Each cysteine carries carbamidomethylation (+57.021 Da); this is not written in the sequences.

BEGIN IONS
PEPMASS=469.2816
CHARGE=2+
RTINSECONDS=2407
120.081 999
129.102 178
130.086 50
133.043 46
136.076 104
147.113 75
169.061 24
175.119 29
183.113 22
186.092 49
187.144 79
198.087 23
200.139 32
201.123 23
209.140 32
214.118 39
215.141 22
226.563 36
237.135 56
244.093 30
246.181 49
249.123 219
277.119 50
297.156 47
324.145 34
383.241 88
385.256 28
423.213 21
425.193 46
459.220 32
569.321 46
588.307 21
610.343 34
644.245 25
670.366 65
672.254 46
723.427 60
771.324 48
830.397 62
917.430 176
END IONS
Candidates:
  TILGHIQR: 40%
Annotated peaks: y1 +R at 175.119; y5 at 610.343; y6 +L at 723.427; b2 +TI at 215.141; y5-17^2 at 297.156; a2 at 187.144

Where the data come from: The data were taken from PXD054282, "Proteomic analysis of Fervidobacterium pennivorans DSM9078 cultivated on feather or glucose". organism=Fervidobacterium pennivorans DSM 9078. Experimental condition: strain: DSM 9078; genome: CP003260. Proteolytic enzyme: trypsin. Recorded on Orbitrap Exploris 480.